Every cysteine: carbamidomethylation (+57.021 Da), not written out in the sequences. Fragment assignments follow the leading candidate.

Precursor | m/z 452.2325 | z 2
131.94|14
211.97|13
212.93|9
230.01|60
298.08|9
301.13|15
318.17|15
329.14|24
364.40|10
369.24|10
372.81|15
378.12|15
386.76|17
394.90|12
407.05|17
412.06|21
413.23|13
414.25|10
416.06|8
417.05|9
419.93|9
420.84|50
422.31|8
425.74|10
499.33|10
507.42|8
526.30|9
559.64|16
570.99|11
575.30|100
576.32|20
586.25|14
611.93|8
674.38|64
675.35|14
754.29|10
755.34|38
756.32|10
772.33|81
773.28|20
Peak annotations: 131.94 y1, 211.97 b2-H2O, 230.01 b2, 301.13 a3, 318.17 y2, 329.14 b3, 394.90 y6²⁺, 575.30 y4, 576.32 y4 13C, 586.25 b5, 674.38 y5, 675.35 y5 13C, 754.29 b6-H2O, 755.34 b6-NH3, 756.32 b6-NH3 13C, 772.33 b6, 773.28 b6 13C
Peptide candidates: {"DNVKEWL": "99%"}
PTMs: none; Molecular formula: C41H62N10O13; Theoretical neutral mass: 902.4498 Da; Mass error: +0.7 ppm; Intensity explained: 63%; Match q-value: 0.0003; Species: Schizosaccharomyces pombe; Precursor neutral mass: 902.450 Da; Stretches of unproven order: K4-E5

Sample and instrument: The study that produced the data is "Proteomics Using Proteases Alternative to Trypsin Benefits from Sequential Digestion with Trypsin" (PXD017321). The sample was sourced from Schizosaccharomyces pombe OY26. The sample: strain: oy26; material: whole cell lysate; extract: in-gel digest with AspN. Protease: Asp-N. The instrument in this experiment was LTQ Orbitrap Elite; ions were fragmented by CID. Low-resolution MS/MS; allow 0.5 m/z on fragment masses.